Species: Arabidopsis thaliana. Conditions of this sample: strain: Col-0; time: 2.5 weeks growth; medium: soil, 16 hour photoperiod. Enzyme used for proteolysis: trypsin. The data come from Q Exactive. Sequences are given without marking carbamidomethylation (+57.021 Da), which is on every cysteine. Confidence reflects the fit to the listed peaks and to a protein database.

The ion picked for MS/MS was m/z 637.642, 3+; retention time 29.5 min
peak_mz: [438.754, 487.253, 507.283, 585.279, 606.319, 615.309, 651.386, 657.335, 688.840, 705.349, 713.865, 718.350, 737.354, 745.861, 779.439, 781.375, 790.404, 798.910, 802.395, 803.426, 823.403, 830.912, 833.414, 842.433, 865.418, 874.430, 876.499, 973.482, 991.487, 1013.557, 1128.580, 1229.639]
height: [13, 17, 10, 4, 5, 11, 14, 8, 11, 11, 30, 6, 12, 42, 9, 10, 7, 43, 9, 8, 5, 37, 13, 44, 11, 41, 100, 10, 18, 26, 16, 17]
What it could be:
1. YSGLNM[Oxidation]TDHPQYITVR (confidence 99%)
Chemical formula: C83H127N23O27S
Monoisotopic mass: 1909.8992 Da
Explained intensity: 80%
Cleavages seen: 11 of 15
Precursor neutral mass: 1909.904 Da
Stretches of unproven order: Y12-R16
Annotation: [(438.754, "y7++"), (507.283, "y8++"), (606.319, "y10-H2O++"), (651.386, "y5"), (688.840, "y11++"), (713.865, "y12-CH4SO++"), (737.354, "y12-NH3++"), (745.861, "y12++"), (779.439, "y6"), (798.910, "y14-CH4SO++"), (802.395, "y13++"), (830.912, "y14++"), (842.433, "y15-CH4SO++"), (865.418, "y15-H2O++"), (874.430, "y15++"), (876.499, "y7"), (1013.557, "y8"), (1128.580, "y9"), (1229.639, "y10")]